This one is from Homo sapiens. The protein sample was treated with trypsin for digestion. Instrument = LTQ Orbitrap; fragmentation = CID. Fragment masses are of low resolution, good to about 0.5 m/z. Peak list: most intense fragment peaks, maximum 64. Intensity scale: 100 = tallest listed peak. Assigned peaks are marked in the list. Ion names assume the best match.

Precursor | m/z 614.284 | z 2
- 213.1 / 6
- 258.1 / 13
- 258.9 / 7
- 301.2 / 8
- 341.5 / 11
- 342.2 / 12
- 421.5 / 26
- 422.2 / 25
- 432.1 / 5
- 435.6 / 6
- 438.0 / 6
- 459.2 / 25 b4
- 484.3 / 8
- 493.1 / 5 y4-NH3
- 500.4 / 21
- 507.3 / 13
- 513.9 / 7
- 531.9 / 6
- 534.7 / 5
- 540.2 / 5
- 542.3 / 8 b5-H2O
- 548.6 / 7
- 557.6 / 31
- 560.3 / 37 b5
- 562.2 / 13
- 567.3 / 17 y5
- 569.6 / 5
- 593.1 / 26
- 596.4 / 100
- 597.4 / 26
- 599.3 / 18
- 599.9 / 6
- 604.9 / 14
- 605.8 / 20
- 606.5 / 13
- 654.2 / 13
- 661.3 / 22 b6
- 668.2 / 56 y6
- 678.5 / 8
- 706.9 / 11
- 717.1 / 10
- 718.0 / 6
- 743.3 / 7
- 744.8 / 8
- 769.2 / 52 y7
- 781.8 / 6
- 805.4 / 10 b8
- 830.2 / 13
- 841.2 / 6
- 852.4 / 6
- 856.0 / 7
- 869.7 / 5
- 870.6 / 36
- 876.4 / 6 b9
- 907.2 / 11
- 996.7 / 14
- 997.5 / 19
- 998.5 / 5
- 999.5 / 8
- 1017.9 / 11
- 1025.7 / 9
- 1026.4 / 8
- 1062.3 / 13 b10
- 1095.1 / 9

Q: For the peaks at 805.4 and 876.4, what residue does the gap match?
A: They sit 71.0 apart, and that matches alanine (A) (residue mass 71.0).

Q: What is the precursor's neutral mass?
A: Using (m/z − 1.00728) × 2, the mass is 1226.553 Da.

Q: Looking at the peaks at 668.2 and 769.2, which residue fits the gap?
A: Gap of 101.0 observed, consistent with residue mass 101.0 for threonine (T).

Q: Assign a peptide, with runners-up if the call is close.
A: SEEITTGSAWF [0.99]

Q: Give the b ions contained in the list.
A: b4, b5, b6, b8, b9 and b10.

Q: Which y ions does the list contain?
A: y5, y6 and y7.

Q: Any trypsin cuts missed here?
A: No.

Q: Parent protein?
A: Astrocytic phosphoprotein PEA-15 (PEA15, Q15121), residues 36 to 46.